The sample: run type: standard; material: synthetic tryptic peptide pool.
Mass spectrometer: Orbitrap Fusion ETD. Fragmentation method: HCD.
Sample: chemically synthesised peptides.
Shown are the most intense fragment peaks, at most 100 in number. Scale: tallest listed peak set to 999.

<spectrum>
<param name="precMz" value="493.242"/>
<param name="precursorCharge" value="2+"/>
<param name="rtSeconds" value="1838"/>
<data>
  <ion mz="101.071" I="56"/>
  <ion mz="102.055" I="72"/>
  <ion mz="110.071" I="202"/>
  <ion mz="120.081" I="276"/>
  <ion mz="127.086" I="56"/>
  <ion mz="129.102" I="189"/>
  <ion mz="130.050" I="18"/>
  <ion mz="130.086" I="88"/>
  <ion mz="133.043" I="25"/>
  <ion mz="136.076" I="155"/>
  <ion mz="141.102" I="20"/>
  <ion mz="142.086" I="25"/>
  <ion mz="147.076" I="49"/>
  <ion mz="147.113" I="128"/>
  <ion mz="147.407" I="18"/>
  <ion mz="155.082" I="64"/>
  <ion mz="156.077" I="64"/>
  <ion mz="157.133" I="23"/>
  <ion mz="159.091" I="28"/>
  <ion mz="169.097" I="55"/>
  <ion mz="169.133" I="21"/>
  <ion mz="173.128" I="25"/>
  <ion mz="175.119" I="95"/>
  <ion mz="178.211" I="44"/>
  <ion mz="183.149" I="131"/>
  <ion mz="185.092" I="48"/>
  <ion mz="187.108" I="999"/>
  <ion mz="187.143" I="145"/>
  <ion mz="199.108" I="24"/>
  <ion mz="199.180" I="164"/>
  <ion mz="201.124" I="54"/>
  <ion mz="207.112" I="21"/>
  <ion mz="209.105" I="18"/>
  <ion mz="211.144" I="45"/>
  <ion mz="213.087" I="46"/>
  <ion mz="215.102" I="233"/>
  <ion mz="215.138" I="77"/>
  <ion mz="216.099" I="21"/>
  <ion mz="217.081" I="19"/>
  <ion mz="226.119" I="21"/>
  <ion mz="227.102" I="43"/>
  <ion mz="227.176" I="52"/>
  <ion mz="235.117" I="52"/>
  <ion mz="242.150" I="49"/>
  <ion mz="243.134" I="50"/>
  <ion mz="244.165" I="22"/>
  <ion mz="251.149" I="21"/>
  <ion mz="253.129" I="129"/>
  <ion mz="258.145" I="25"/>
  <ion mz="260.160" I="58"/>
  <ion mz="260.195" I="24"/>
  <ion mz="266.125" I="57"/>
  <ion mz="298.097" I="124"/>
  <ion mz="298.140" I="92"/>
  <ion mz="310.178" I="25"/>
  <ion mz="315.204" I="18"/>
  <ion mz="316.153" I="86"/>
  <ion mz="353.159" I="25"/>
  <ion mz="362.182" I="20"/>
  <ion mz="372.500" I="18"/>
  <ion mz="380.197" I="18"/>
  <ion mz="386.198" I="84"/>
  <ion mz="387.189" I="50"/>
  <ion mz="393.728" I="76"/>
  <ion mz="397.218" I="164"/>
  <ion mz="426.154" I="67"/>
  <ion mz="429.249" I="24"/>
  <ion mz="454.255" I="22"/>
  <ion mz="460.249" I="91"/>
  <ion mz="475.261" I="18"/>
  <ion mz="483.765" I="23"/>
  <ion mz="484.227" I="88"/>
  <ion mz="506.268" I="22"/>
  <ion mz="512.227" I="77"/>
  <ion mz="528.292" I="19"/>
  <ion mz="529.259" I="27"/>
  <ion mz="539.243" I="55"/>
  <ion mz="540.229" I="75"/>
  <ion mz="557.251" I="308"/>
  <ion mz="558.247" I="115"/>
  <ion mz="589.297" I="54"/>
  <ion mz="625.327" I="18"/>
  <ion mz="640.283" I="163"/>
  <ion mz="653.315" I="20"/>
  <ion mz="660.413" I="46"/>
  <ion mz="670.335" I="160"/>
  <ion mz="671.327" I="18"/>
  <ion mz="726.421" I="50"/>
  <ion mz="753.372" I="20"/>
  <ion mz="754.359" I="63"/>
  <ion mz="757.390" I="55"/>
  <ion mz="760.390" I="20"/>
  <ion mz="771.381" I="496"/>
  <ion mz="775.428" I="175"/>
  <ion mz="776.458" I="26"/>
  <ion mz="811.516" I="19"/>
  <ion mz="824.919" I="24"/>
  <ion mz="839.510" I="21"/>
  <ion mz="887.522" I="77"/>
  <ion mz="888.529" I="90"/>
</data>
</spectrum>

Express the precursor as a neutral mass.
Using (m/z − 1.00728) × 2, the mass is 984.469 Da.

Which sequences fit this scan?
- DVTLC(cam)HQL [0.99]

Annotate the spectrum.
260.16  y2
397.22  y3
557.25  y4
670.34  y5
771.38  y6
386.20  y6^2
215.10  b2
316.15  b3
242.15  y2-H2O
243.13  y2-NH3
380.20  y3-NH3
539.24  y4-H2O
540.23  y4-NH3
653.32  y5-NH3
753.37  y6-H2O
754.36  y6-NH3
298.14  b3-H2O
187.11  a2
173.13  int. VT-CO
187.14  int. TL-CO
201.12  int. VT
215.14  int. TL
266.13  int. HQ
298.10  int. C(cam)H
426.15  int. C(cam)HQ
512.23  int. TLC(cam)H
101.07  imm(Q)
110.07  imm(H)
133.04  imm(C(cam))
558.25  y4 isotope
671.33  y5 isotope